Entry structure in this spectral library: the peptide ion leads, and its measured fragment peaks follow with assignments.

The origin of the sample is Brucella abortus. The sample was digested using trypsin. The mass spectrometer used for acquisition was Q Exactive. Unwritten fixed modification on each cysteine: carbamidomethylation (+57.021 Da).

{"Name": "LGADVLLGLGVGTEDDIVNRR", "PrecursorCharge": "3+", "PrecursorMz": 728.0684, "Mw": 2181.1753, "ions": [[171.112, 19, "b2"], [175.119, 11, "y1"], [212.852, 14], [213.162, 7, "internal VL"], [244.094, 8, "internal GAD"], [315.167, 8, "internal GVGT"], [343.161, 9, "internal GADV"], [357.177, 27, "b4"], [428.250, 10, "a5"], [438.240, 7, "b5-H2O"], [456.244, 8, "b5"], [665.841, 26, "y12²⁺"], [722.383, 12, "y13²⁺"], [725.435, 8], [750.895, 100, "y14²⁺"], [772.441, 11, "y6"], [807.437, 88, "y15²⁺"], [808.430, 22], [829.475, 9], [863.982, 65, "y16²⁺"], [913.508, 28, "y17²⁺"], [971.033, 21, "y18²⁺"], [971.519, 21], [1035.050, 22, "y20²⁺"], [1157.566, 9, "y10-NH3"]]}
Posterior probability: 99%

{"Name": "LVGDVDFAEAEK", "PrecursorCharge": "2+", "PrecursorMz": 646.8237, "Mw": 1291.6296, "ions": [[129.103, 5, "y1-H2O"], [147.113, 7, "y1"], [173.076, 3], [175.119, 2], [185.165, 98, "a2"], [187.138, 10], [197.129, 3], [201.088, 3, "internal AE"], [211.724, 5], [213.160, 25, "b2"], [215.135, 14], [243.135, 8], [272.121, 15], [312.155, 5], [330.149, 3], [344.128, 3], [347.192, 14, "y3"], [385.210, 5, "b4"], [387.151, 3, "internal GDVD"], [411.236, 9], [463.217, 4], [476.238, 12, "y4"], [534.222, 6], [543.297, 4], [547.276, 15, "y5"], [605.262, 6], [694.342, 21, "y6"], [734.297, 6], [757.425, 11], [777.377, 3], [805.331, 5], [809.368, 26, "y7"], [860.442, 2], [908.438, 18, "y8"], [943.527, 11], [963.464, 3], [1023.460, 8, "y9"], [1077.514, 5], [1080.487, 100, "y10"], [1179.554, 9, "y11"]]}
Posterior probability: 99%

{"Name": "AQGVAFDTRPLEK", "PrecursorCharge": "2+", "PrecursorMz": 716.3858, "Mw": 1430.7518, "ions": [[129.103, 14, "y1-H2O"], [147.113, 14, "y1"], [159.114, 4], [166.050, 6], [175.121, 5], [183.077, 34, "b2-NH3"], [200.104, 67, "b2"], [211.864, 12], [228.134, 4, "internal GVA"], [240.098, 5, "b3-NH3"], [257.126, 82, "b3"], [258.147, 5, "y2-H2O"], [268.130, 4], [276.156, 6, "y2"], [285.158, 4, "internal QGV"], [288.206, 5], [310.215, 6], [311.173, 12], [328.196, 19], [339.165, 10, "b4-NH3"], [356.194, 10, "b4"], [389.243, 4, "y3"], [486.293, 14, "y4"], [538.791, 4, "y9²⁺"], [597.320, 9], [615.349, 5], [616.837, 10, "y11²⁺"], [672.856, 5], [699.368, 4], [743.442, 78, "y6"], [858.475, 23, "y7"], [859.464, 12], [930.462, 6], [946.483, 5, "b9"], [948.478, 11], [1005.542, 45, "y8"], [1076.576, 100, "y9"], [1104.566, 4], [1175.641, 13, "y10"], [1232.665, 71, "y11"]]}
Posterior probability: 99%